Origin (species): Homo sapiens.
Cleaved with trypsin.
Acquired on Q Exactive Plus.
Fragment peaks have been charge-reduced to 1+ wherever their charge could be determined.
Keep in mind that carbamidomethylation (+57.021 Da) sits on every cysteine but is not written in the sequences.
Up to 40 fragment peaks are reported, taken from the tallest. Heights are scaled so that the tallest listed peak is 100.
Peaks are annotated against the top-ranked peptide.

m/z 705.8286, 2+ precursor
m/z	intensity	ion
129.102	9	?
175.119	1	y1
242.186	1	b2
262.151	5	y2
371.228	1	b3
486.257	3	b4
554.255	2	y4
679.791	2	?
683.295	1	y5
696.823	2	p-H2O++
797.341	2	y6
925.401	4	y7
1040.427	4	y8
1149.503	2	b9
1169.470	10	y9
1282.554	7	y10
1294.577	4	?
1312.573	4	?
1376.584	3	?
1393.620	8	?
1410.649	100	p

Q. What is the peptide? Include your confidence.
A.
* KLEDQNEYESR (near certain)

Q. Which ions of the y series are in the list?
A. y1, y2, y4, y5, y6, y7, y8, y9 and y10.